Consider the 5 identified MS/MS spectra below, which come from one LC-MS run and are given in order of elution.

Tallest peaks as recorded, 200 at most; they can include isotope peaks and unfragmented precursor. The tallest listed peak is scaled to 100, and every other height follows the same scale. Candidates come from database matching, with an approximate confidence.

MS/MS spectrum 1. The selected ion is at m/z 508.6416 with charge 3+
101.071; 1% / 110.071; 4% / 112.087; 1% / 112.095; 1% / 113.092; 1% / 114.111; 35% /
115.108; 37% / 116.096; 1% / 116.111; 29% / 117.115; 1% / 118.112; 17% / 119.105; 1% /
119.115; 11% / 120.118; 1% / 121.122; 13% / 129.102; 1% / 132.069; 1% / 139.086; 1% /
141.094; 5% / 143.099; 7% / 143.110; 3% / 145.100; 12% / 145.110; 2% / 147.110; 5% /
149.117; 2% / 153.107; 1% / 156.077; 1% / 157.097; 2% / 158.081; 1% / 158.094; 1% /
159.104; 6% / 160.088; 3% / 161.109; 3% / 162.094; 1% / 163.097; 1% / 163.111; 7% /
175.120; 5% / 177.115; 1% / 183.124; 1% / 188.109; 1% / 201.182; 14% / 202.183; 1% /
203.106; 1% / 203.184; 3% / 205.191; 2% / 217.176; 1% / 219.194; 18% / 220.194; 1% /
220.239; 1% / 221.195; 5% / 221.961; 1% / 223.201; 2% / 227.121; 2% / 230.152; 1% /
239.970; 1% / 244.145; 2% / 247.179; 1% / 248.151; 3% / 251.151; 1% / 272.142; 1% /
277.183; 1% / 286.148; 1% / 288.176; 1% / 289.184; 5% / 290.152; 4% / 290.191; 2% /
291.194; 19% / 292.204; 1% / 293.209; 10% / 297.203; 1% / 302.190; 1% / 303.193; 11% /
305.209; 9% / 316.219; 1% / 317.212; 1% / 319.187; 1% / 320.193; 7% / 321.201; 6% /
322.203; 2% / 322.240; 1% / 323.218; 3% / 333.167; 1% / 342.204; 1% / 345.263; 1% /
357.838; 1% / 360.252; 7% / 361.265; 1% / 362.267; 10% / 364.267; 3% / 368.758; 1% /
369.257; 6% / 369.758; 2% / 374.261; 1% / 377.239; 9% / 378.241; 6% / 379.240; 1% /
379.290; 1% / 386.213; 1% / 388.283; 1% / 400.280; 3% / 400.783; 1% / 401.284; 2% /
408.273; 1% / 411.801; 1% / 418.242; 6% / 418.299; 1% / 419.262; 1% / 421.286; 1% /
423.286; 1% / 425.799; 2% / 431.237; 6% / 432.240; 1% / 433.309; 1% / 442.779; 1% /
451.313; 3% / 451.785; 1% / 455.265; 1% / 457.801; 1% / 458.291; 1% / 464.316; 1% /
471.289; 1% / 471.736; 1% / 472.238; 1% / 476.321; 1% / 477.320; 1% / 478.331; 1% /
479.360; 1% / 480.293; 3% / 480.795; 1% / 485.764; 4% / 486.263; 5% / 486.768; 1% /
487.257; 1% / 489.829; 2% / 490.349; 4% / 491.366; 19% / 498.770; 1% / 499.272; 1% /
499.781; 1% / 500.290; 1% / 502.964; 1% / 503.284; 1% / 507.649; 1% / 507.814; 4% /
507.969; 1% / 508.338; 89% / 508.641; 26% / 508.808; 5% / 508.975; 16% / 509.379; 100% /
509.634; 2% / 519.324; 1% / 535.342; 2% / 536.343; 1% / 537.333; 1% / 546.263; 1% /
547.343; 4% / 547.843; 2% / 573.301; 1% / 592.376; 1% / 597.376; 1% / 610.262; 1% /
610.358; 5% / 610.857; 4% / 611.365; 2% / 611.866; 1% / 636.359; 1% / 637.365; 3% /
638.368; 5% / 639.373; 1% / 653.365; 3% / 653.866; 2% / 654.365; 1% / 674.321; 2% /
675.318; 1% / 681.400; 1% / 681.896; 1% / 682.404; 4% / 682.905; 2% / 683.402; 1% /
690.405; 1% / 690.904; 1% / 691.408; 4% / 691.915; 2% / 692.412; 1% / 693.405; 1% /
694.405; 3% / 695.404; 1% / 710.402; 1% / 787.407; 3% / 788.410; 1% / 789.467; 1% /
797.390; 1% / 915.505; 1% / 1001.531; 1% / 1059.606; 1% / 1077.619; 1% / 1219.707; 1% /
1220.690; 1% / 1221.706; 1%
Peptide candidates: {"(itraq8)-K(itraq8)IQDQQR": "strong"}
Measured neutral mass: 1522.903 Da; Stretches of unproven order: none
Explained peaks: 101.071 [imm(Q)] | 112.087 [imm(R-NH3)] | 114.111 [reporter ion] | 115.108 [reporter ion] | 116.111 [reporter ion] | 117.115 [reporter ion] | 118.112 [reporter ion] | 119.105 [reporter ion] | 119.115 [reporter ion] | 120.118 [reporter ion] | 121.122 [reporter ion] | 158.094 [y1-NH3] | 175.120 [y1] | 286.148 [y2-NH3] | 369.257 [b1++] | 369.758 [b1++ 13C] | 425.799 [b2++] | 431.237 [y3] | 432.240 [y3 13C] | 489.829 [b3++] | 502.964 [prec-NH3+++] | 508.641 [prec+++] | 508.975 [prec+++ 13C] | 546.263 [y4] | 547.343 [b4++] | 547.843 [b4++ 13C] | 674.321 [y5] | 787.407 [y6] | 788.410 [y6 13C]

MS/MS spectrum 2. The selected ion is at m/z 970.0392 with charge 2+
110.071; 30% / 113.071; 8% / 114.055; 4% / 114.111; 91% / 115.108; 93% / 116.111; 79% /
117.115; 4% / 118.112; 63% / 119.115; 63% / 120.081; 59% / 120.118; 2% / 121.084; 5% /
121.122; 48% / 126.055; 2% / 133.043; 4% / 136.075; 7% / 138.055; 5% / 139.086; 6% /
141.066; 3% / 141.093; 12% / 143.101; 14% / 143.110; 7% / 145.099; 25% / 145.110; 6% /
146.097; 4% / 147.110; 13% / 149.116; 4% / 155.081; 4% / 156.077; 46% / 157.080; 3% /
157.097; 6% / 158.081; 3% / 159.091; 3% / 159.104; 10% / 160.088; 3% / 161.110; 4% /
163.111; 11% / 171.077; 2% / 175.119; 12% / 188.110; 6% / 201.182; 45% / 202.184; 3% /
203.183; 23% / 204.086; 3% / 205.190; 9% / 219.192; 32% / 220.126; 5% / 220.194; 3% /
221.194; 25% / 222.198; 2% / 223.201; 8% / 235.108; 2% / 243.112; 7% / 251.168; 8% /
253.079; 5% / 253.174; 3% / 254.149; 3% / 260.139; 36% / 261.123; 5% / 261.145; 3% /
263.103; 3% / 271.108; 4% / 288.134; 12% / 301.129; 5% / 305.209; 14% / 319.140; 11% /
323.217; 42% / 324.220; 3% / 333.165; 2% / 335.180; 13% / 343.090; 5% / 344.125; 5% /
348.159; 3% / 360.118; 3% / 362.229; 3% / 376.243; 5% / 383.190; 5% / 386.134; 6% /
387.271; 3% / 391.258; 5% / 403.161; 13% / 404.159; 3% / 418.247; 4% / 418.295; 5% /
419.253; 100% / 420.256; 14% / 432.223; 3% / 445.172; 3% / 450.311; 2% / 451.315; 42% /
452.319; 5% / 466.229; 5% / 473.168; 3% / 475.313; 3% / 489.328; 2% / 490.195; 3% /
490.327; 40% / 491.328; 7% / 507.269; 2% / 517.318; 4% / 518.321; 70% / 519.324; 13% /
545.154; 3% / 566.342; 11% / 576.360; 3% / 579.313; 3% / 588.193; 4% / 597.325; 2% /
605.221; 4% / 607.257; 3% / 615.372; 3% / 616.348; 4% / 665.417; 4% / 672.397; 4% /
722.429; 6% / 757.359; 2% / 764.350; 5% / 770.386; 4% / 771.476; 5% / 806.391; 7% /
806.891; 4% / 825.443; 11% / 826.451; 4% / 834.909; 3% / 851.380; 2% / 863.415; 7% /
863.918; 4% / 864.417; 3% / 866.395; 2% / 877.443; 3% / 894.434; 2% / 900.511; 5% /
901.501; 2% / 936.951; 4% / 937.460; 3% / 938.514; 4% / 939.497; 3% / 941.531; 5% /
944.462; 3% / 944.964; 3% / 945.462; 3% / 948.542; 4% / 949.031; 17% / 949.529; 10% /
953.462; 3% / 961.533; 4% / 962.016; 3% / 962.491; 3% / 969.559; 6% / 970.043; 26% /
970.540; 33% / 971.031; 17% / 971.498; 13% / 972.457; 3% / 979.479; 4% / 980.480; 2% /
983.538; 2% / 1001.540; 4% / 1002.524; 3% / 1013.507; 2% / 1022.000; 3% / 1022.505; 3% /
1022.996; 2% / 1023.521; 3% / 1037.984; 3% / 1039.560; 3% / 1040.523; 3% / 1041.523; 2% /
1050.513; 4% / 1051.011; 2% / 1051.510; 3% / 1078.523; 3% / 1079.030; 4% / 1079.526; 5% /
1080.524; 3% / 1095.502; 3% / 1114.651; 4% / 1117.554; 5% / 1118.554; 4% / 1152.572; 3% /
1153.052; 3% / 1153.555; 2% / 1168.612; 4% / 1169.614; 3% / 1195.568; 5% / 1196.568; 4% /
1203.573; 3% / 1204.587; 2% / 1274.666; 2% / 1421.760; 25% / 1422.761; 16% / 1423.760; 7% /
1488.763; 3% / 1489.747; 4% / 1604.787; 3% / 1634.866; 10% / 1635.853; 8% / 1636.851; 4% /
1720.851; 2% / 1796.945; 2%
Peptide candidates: {"(itraq8)-NVPGVETIC(cam)VDK(itraq8)": "very strong"}
Organism: Penaeus vannamei; Measured neutral mass: 1938.064 Da; Stretches of unproven order: none
Explained peaks: 114.111 [reporter ion] | 115.108 [reporter ion] | 116.111 [reporter ion] | 117.115 [reporter ion] | 118.112 [reporter ion] | 119.115 [reporter ion] | 120.118 [reporter ion] | 121.122 [reporter ion] | 133.043 [imm(C(cam))] | 254.149 [VPG internal] | 383.190 [PGVE internal] | 391.258 [a1] | 419.253 [b1] | 420.256 [b1 13C] | 451.315 [y1] | 452.319 [y1 13C] | 490.327 [a2] | 491.328 [a2 13C] | 518.321 [b2] | 519.324 [b2 13C] | 566.342 [y2] | 597.325 [PGVETI internal] | 615.372 [b3] | 665.417 [y3] | 672.397 [b4] | 771.476 [b5] | 825.443 [y4] | 826.451 [y4 13C] | 900.511 [b6] | 938.514 [y5] | 961.533 [prec-NH3++] | 970.043 [prec++] | 970.540 [prec++ 13C] | 983.538 [b7-H2O] | 1001.540 [b7] | 1039.560 [y6] | 1114.651 [b8] | 1168.612 [y7] | 1169.614 [y7 13C] | 1274.666 [b9] | 1421.760 [y10] | 1422.761 [y10 13C] | 1423.760 [y10 13C2] | 1488.763 [b11]

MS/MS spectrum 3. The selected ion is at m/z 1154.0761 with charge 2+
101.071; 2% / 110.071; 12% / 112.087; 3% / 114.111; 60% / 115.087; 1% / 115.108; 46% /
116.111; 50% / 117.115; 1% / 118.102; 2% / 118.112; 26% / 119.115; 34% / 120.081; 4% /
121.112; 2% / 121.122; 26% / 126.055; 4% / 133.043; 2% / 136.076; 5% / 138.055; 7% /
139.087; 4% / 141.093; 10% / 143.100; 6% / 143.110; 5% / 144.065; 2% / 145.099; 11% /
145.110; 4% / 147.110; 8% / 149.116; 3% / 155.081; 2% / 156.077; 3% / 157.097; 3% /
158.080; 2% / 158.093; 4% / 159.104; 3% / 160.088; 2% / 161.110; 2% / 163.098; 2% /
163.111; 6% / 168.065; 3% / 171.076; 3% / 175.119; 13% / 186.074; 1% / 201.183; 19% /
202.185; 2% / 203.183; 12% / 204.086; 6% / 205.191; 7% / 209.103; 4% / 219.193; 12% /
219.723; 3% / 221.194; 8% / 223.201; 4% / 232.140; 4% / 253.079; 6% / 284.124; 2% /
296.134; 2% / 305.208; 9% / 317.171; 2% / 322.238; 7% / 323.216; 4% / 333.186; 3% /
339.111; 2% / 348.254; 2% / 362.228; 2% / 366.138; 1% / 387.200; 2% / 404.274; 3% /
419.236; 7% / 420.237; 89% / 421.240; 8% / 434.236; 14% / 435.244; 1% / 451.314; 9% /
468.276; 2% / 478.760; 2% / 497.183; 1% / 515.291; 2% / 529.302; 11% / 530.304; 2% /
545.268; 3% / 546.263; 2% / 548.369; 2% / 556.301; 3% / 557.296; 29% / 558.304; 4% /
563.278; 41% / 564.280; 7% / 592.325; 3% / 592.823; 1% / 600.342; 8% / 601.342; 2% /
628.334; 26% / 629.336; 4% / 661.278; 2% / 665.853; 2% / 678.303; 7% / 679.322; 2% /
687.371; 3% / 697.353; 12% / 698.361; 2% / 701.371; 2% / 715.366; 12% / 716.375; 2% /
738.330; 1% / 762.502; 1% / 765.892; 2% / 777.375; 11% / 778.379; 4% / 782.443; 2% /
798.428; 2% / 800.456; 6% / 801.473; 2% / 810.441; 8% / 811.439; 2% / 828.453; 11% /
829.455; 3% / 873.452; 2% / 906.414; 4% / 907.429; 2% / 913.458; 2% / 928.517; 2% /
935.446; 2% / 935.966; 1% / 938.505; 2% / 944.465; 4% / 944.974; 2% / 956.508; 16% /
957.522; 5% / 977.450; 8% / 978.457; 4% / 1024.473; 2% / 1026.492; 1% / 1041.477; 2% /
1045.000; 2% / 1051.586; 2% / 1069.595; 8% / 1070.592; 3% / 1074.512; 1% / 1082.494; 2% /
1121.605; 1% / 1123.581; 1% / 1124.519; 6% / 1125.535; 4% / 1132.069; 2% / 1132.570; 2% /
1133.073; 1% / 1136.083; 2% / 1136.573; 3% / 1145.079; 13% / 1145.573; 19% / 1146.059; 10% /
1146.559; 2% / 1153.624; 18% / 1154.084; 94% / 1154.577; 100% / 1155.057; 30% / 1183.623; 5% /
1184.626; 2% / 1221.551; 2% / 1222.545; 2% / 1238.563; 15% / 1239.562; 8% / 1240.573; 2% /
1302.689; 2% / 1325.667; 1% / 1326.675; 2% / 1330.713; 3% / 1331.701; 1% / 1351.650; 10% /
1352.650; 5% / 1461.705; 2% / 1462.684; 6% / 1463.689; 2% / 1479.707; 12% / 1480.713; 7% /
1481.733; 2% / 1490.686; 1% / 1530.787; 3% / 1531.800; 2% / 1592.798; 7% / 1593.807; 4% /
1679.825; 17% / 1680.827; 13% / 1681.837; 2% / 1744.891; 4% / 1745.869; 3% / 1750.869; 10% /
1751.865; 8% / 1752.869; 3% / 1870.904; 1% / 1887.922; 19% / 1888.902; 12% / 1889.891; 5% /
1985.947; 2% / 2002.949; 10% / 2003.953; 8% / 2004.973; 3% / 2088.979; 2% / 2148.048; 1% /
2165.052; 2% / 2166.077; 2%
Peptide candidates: {"(itraq8)-DHASIQINFAEVDETTGR": "very strong"}
Organism: Penaeus vannamei; Measured neutral mass: 2306.138 Da; Stretches of unproven order: none
Explained peaks: 101.071 [imm(Q)] | 110.071 [imm(H)] | 112.087 [imm(R-NH3)] | 114.111 [reporter ion] | 115.108 [reporter ion] | 116.111 [reporter ion] | 117.115 [reporter ion] | 118.102 [reporter ion] | 118.112 [reporter ion] | 119.115 [reporter ion] | 121.112 [reporter ion] | 121.122 [reporter ion] | 158.093 [y1-NH3] | 175.119 [y1] | 209.103 [HA internal] | 232.140 [y2] | 296.134 [HAS internal] | 333.186 [y3] | 420.237 [b1] | 421.240 [b1 13C] | 434.236 [y4] | 435.244 [y4 13C] | 529.302 [a2] | 530.304 [a2 13C] | 545.268 [y5-H2O] | 557.296 [b2] | 558.304 [b2 13C] | 563.278 [y5] | 564.280 [y5 13C] | 600.342 [a3] | 601.342 [a3 13C] | 628.334 [b3] | 629.336 [b3 13C] | 661.278 [y6-NH3] | 665.853 [b9++] | 678.303 [y6] | 687.371 [a4] | 697.353 [b4-H2O] | 698.361 [b4-H2O 13C] | 701.371 [b10++] | 715.366 [b4] | 716.375 [b4 13C] | 765.892 [b11++] | 777.375 [y7] | 778.379 [y7 13C] | 800.456 [a5] | 810.441 [b5-H2O] | 811.439 [b5-H2O 13C] | 828.453 [b5] | 829.455 [b5 13C] | 906.414 [y8] | 928.517 [a6] | 935.446 [y17-H2O++] | 938.505 [b6-H2O] | 944.465 [y17++] | 944.974 [y17++ 13C] | 956.508 [b6] | 977.450 [y9] | 978.457 [y9 13C] | 1051.586 [b7-H2O] | 1069.595 [b7] | 1070.592 [b7 13C] | 1124.519 [y10] | 1145.079 [prec-H2O++] | 1145.573 [prec-H2O++ 13C] | 1154.084 [prec++] | 1154.577 [prec++ 13C] | 1183.623 [b8] | 1184.626 [b8 13C] | 1221.551 [y11-NH3] | 1222.545 [y11-NH3 13C] | 1238.563 [y11] | 1239.562 [y11 13C] | 1240.573 [y11 13C2] | 1330.713 [b9] | 1351.650 [y12] | 1352.650 [y12 13C] | 1461.705 [y13-H2O] | 1462.684 [y13-NH3] | 1463.689 [y13-NH3 13C] | 1479.707 [y13] | 1480.713 [y13 13C] | 1530.787 [b11] | 1531.800 [b11 13C] | 1592.798 [y14] | 1593.807 [y14 13C] | 1679.825 [y15] | 1680.827 [y15 13C] | 1681.837 [y15 13C2] | 1744.891 [b13] | 1750.869 [y16] | 1751.865 [y16 13C] | 1752.869 [y16 13C2] | 1870.904 [y17-NH3] | 1887.922 [y17]

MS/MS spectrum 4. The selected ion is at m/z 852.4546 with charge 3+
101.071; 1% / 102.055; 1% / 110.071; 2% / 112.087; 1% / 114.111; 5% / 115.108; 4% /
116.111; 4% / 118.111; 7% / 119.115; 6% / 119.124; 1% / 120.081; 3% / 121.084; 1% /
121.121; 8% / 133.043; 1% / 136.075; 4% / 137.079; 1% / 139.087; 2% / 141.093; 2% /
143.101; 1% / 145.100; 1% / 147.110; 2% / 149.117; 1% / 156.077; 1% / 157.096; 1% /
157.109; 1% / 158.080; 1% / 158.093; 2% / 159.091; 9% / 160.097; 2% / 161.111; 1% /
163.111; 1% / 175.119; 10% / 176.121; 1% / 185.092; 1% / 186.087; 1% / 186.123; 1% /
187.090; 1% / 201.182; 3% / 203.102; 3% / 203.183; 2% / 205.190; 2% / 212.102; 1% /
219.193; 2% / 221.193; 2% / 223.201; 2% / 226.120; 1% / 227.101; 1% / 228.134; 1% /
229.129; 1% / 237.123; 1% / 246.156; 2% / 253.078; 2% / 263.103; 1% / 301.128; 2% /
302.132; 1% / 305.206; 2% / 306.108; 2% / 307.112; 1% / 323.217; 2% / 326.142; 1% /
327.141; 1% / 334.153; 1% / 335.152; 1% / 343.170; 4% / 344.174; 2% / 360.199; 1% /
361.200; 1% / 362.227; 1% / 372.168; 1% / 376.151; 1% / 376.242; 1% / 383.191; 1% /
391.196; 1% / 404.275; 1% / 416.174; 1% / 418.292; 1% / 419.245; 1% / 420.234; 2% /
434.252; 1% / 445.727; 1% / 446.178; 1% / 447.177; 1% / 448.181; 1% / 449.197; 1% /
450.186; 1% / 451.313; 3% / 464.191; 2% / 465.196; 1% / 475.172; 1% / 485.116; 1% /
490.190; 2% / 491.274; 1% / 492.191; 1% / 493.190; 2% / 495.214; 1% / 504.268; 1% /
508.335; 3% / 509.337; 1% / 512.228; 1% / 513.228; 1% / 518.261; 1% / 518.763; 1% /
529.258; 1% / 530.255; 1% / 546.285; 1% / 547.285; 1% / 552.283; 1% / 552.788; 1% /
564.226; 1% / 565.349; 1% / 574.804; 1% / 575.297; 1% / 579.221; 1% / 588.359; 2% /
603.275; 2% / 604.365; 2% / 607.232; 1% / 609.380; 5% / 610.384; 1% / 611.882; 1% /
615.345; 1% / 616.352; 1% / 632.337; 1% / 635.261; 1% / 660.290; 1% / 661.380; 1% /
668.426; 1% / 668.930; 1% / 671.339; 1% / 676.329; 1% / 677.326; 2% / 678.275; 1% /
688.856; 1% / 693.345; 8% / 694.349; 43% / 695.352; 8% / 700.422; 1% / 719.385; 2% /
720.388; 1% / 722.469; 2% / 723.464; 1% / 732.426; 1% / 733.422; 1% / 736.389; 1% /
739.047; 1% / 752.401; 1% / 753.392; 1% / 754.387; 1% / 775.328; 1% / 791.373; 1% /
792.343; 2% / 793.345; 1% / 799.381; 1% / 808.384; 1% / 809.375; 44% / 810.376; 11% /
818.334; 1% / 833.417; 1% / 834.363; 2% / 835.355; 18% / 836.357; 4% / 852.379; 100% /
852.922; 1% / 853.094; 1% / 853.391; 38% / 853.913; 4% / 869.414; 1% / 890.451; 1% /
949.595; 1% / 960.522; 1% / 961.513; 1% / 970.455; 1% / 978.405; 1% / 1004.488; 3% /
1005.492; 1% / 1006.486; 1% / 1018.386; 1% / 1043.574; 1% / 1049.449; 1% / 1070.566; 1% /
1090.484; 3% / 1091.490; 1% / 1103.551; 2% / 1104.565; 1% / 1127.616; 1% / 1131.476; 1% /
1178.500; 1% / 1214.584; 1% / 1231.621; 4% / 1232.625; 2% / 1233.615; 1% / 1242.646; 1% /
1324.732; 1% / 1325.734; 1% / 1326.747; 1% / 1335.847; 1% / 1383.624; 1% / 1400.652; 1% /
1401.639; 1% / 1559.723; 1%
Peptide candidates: {"(itraq8)-DALDNGNVQPDYNLITGK(itraq8)": "strong"}
Organism: Penaeus vannamei; Measured neutral mass: 2554.342 Da; Stretches of unproven order: P10-Y12, N13-L14
Explained peaks: 101.071 [imm(Q)] | 114.111 [reporter ion] | 115.108 [reporter ion] | 116.111 [reporter ion] | 118.111 [reporter ion] | 119.115 [reporter ion] | 121.121 [reporter ion] | 136.075 [imm(Y)] | 137.079 [imm(Y) 13C] | 246.156 [y2-NH3++] | 420.234 [b1] | 451.313 [y1] | 491.274 [b2] | 508.335 [y2] | 509.337 [y2 13C] | 604.365 [b3] | 609.380 [y3] | 610.384 [y3 13C] | 719.385 [b4] | 720.388 [b4 13C] | 722.469 [y4] | 833.417 [b5] | 890.451 [b6] | 949.595 [y6] | 1004.488 [b7] | 1005.492 [b7 13C] | 1103.551 [b8] | 1214.584 [b9-NH3] | 1231.621 [b9] | 1232.625 [b9 13C] | 1324.732 [y9] | 1325.734 [y9 13C] | 1326.747 [y9 13C2]

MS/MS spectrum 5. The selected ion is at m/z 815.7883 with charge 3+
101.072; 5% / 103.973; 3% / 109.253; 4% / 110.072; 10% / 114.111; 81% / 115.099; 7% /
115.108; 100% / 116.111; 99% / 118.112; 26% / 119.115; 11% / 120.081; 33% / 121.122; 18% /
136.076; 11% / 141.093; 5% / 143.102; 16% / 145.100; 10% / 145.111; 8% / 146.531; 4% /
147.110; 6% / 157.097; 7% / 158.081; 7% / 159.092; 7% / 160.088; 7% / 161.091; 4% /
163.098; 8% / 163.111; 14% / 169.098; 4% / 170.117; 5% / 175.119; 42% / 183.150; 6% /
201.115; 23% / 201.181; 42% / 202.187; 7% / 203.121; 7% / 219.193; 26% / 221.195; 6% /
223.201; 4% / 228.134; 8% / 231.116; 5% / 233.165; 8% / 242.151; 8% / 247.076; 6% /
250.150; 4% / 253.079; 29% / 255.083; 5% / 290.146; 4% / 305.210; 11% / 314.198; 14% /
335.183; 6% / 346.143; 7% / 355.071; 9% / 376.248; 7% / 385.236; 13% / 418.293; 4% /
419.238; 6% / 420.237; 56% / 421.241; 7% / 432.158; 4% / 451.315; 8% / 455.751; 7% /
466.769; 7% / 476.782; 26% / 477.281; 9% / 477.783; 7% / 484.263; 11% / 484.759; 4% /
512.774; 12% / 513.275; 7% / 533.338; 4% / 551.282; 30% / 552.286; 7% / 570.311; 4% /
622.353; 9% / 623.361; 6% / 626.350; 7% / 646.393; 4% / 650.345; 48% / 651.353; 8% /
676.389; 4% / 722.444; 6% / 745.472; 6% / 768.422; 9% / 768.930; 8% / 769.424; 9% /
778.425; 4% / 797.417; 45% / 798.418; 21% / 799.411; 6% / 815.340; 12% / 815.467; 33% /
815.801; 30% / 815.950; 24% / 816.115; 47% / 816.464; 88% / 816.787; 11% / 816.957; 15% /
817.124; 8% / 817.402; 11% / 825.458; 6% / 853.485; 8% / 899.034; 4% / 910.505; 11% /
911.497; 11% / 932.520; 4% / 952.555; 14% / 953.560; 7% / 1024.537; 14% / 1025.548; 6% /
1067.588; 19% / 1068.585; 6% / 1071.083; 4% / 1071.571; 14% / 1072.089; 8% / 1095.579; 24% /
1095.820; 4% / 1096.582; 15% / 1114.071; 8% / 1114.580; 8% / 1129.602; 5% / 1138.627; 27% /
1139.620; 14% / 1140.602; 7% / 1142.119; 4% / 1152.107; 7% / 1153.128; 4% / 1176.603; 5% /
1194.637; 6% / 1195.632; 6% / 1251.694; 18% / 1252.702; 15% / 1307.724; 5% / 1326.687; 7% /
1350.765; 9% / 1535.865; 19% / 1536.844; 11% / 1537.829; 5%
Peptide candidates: {"(itraq8)-DMVFIGGAVLADVMK(itraq8)DR": "very strong"}
Organism: Penaeus vannamei; Measured neutral mass: 2444.343 Da; Stretches of unproven order: none
Explained peaks: 114.111 [reporter ion] | 115.108 [reporter ion] | 116.111 [reporter ion] | 118.112 [reporter ion] | 119.115 [reporter ion] | 121.122 [reporter ion] | 175.119 [y1] | 203.121 [MV-CO internal] | 228.134 [IGG internal] | 231.116 [MV internal] | 290.146 [y2] | 305.210 [cleaved tag] | 346.143 [DVM internal] | 420.237 [b1] | 421.241 [b1 13C] | 476.782 [y5++] | 477.281 [y5++ 13C] | 477.783 [y5++ 13C2] | 551.282 [b2] | 552.286 [b2 13C] | 622.353 [a3] | 623.361 [a3 13C] | 626.350 [y8++] | 650.345 [b3] | 651.353 [b3 13C] | 722.444 [y3] | 768.422 [y12++] | 768.930 [y12++ 13C] | 769.424 [a4] | 797.417 [b4] | 798.418 [b4 13C] | 853.485 [y4] | 910.505 [b5] | 952.555 [y5] | 953.560 [y5 13C] | 1024.537 [b7] | 1025.548 [b7 13C] | 1067.588 [y6] | 1068.585 [y6 13C] | 1095.579 [b8] | 1096.582 [b8 13C] | 1138.627 [y7] | 1194.637 [b9] | 1195.632 [b9 13C] | 1251.694 [y8] | 1252.702 [y8 13C] | 1307.724 [b10] | 1350.765 [y9] | 1535.865 [y12]

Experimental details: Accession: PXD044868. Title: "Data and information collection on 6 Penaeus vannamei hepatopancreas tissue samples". The sample comes from Penaeus vannamei. Hepatopancreas protein extraction, iTRAQ labelling of pooled subgroups (3 per group), LC-MS/MS on a Q Exactive HF. The sample: material: hepatopancreas; treatment: white spot syndrome virus infection; time: 12 h post infection. Protease used: trypsin. The mass spectrometer used for acquisition was Q Exactive HF.